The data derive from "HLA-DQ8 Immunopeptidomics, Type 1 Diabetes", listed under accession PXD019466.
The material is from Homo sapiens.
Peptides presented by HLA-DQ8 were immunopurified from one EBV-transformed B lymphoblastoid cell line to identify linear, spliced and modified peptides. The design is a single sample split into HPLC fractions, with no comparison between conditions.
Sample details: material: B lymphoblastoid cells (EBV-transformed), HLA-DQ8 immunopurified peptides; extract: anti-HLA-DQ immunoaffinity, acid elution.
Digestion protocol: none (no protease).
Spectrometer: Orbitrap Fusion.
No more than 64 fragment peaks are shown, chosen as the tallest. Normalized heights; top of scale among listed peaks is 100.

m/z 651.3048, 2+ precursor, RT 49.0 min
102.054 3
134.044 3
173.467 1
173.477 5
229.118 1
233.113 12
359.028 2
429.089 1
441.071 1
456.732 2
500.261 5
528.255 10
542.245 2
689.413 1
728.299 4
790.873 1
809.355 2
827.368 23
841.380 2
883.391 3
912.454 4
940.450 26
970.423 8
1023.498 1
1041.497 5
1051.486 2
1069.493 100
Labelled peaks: 134.044 = y1 | 233.113 = y2 | 528.255 = b5 | 827.368 = b8 | 940.450 = b9 | 1069.493 = b10 | 809.355 = b8-H2O | 1051.486 = b10-H2O | 500.261 = a5 | 912.454 = a9 | 1041.497 = a10 | 229.118 = int DI | 542.245 = int PSDIE | 102.054 = Imm-E
Possible identities:
1. VSGFHPSDIEVD	90%
Molecular formula: C57H84N14O21
Calculated monoisotopic mass: 1300.5935 Da
Error: +1.2 ppm
Intensity explained: 85%
Backbone bonds with an ion: 5 of 11
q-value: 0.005
Source protein: Beta-2-microglobulin (B2M, P61769)
Position in protein: 47-58
Organism: Homo sapiens
Order not shown by the fragments: V1-H5, P6-D8